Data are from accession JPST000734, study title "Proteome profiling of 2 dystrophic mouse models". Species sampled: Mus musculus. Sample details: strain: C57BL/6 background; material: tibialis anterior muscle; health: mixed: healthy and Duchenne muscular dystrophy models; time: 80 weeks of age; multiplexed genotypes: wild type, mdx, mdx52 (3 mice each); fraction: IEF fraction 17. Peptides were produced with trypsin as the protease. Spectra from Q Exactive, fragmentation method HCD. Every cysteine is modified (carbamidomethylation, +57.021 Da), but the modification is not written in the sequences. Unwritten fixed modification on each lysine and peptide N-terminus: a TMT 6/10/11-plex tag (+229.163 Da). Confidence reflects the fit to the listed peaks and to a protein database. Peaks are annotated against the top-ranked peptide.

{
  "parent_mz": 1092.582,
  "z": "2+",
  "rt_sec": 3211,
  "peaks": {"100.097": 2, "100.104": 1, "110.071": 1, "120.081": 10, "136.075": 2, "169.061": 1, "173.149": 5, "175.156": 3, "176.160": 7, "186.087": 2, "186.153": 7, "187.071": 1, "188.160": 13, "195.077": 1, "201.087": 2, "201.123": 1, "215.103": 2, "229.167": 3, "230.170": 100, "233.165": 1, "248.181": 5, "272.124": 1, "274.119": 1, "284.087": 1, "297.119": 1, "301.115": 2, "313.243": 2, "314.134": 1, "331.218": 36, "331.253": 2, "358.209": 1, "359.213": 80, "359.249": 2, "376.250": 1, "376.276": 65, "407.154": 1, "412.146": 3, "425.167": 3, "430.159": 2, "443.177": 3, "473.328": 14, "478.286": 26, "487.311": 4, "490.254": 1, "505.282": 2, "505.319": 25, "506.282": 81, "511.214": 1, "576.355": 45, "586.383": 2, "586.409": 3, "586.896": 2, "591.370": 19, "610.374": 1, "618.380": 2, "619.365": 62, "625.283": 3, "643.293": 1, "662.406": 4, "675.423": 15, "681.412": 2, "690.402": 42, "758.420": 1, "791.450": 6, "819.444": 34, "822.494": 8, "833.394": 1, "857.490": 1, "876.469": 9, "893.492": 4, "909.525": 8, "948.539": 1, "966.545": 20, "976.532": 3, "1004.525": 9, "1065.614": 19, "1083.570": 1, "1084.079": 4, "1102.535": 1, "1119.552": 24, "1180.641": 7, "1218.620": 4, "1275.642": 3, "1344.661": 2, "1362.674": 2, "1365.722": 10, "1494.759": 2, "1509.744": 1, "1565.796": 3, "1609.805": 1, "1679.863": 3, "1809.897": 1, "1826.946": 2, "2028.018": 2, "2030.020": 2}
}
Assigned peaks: 376.276: y1, 505.319: y2, 576.355: y3, 675.423: y4, 822.494: y5, 909.525: y6, 966.545: y7, 1065.614: y8, 1180.641: y9, 1365.722: y11, 1494.759: y12, 1565.796: y13, 359.213: b1, 506.282: b2, 619.365: b3, 690.402: b4, 819.444: b5, 876.469: b6, 1004.525: b7, 1119.552: b8, 1218.620: b9, 1275.642: b10, 1362.674: b11, 1509.744: b12, 359.249: y1-NH3, 487.311: y2-H2O, 948.539: y7-H2O, 1102.535: b8-NH3, 1344.661: b11-H2O, 331.218: a1, 478.286: a2, 591.370: a3, 662.406: a4, 791.450: a5, 976.532: a7, 1083.570: precursor-H2O²⁺, 1084.079: precursor-NH3²⁺, 169.061: int EG-H2O, 186.087: int GQ, 187.071: int EG, 201.087: int AE, 215.103: int DV, 272.124: int DVG, 301.115: int GQD, 430.159: int EGQD, 120.081: imm F, 230.170: whole tag
Peptide call: EFLAEGQDVGSFVAEK
Conf.: firm, 99%
PTMs: only the fixed ones; Elemental formula: C93[13C]8H156N20[15N]2O31; Calculated mass: 2183.1516 Da; Intensity explained: 87%; Bond coverage: 15 of 15; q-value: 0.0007; From protein: Eukaryotic translation initiation factor 4 gamma 1 (Eif4g1, Q6NZJ6); Location: 1405-1420; Organism: Mus musculus; Residues whose order the peaks leave open: none